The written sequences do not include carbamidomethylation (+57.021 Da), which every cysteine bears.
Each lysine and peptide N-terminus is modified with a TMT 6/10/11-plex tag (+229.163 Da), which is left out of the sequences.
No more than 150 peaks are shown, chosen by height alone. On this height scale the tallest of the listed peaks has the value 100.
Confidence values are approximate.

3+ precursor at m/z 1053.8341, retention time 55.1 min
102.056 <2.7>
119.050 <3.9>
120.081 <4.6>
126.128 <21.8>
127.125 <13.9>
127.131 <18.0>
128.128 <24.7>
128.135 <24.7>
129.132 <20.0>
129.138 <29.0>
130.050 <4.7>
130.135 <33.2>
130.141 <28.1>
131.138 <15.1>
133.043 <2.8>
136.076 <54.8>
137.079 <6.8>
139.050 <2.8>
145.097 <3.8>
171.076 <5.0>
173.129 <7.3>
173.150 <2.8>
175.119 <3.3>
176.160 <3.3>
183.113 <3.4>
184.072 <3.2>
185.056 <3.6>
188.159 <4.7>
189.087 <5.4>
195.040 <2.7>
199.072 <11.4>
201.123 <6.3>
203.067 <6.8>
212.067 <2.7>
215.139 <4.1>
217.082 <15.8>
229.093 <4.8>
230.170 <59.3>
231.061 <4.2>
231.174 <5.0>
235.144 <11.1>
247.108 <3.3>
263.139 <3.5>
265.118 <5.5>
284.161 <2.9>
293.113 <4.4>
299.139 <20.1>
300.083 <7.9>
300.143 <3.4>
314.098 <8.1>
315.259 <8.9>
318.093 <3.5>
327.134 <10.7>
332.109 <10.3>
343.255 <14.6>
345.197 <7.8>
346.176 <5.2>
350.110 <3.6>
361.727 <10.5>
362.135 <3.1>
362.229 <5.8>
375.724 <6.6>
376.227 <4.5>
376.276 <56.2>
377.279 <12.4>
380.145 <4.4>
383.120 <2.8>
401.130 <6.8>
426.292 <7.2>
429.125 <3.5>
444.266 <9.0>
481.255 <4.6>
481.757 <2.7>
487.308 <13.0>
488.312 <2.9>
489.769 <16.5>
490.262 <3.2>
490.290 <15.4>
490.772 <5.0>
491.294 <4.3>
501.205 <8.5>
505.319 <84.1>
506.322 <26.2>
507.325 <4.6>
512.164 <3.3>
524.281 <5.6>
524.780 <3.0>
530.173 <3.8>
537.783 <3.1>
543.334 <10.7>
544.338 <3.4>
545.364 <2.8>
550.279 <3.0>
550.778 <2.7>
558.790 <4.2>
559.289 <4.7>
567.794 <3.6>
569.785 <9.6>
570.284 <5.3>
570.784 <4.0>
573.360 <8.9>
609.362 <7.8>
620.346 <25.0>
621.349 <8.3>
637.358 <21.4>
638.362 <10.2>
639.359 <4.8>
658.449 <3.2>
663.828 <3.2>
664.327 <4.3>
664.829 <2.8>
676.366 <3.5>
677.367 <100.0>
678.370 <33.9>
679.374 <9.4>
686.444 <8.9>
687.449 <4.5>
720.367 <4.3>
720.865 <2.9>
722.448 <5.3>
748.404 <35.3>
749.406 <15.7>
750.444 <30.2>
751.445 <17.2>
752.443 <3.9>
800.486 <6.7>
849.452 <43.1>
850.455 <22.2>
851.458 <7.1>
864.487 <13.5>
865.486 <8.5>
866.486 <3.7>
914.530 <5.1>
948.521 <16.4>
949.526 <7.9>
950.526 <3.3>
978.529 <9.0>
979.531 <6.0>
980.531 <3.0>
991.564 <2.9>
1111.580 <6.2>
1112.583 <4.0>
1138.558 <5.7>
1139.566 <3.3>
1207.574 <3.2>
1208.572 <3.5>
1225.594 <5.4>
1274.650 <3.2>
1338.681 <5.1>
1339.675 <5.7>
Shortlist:
1. IM[Oxidation]FINNCSLTDDSEYYVTAGDEK: almost certain, 99%
Formula: C131[13C]8H213N29[15N]2O48S2; Calculated mass: 3158.4830 Da; Backbone bonds with an ion: 18 of 22; Protein match: Myosin-binding protein C, slow-type (Mybpc1, A0A571BEN1); Observed mass: 3158.480 Da; Order not shown by the fragments: T10-E14
Annotated peaks: [(376.276, "y1"), (505.319, "y2"), (620.346, "y3"), (677.367, "y4"), (748.404, "y5"), (849.452, "y6"), (948.521, "y7"), (1111.580, "y8"), (1274.650, "y9"), (343.255, "b1"), (490.290, "b2"), (637.358, "b3"), (750.444, "b4"), (864.487, "b5"), (978.529, "b6"), (1138.558, "b7"), (1225.594, "b8"), (1338.681, "b9"), (487.308, "y2-H2O"), (426.292, "b2-CH4SO"), (573.360, "b3-CH4SO"), (686.444, "b4-CH4SO"), (800.486, "b5-CH4SO"), (914.530, "b6-CH4SO"), (1207.574, "b8-H2O"), (1208.572, "b8-NH3"), (315.259, "a1"), (609.362, "a3"), (722.448, "a4"), (173.129, "internal SL-CO"), (183.113, "internal SL-H2O"), (185.056, "internal DS-H2O"), (189.087, "internal TD-CO"), (199.072, "internal TD-H2O"), (201.123, "internal SL"), (203.067, "internal DS"), (215.139, "internal LT"), (217.082, "internal TD"), (229.093, "internal NN"), (231.061, "internal DD"), (235.144, "internal YV-CO"), (263.139, "internal YV"), (265.118, "internal EY-CO"), (293.113, "internal EY"), (299.139, "internal YY-CO"), (300.083, "internal DDS-H2O"), (314.098, "internal TDD-H2O"), (318.093, "internal DDS"), (327.134, "internal YY"), (332.109, "internal TDD"), (362.135, "internal SEY-H2O"), (380.145, "internal SEY"), (102.056, "imm. E"), (120.081, "imm. F"), (133.043, "imm. C(cam)"), (136.076, "imm. Y"), (230.170, "cleaved tag"), (126.128, "reporter"), (127.125, "reporter"), (127.131, "reporter"), (128.128, "reporter"), (128.135, "reporter"), (129.132, "reporter"), (129.138, "reporter"), (130.135, "reporter"), (130.141, "reporter"), (131.138, "reporter"), (137.079, "imm. Y iso1"), (231.174, "cleaved tag iso1"), (300.143, "internal YY-CO iso1"), (377.279, "y1 iso1"), (488.312, "y2-H2O iso1"), (491.294, "b2 iso1"), (506.322, "y2 iso1"), (507.325, "y2 iso2"), (621.349, "y3 iso1"), (638.362, "b3 iso1"), (639.359, "b3 iso2"), (678.370, "y4 iso1"), (679.374, "y4 iso2"), (687.449, "b4-CH4SO iso1"), (749.406, "y5 iso1"), (751.445, "b4 iso1"), (752.443, "b4 iso2"), (850.455, "y6 iso1"), (851.458, "y6 iso2"), (865.486, "b5 iso1"), (866.486, "b5 iso2"), (949.526, "y7 iso1"), (950.526, "y7 iso2"), (979.531, "b6 iso1"), (980.531, "b6 iso2"), (1112.583, "y8 iso1"), (1139.566, "b7 iso1"), (1339.675, "b9 iso1")]

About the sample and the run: Sample organism: Mus musculus. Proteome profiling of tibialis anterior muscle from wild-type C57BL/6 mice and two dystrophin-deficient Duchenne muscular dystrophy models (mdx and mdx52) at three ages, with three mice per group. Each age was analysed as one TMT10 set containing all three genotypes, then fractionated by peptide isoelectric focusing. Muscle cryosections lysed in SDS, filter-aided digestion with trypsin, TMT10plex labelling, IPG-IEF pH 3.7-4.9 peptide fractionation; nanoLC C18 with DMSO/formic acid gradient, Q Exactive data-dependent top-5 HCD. Peptides were generated by digestion with trypsin. Tandem mass spectra were obtained on Q Exactive by means of HCD fragmentation.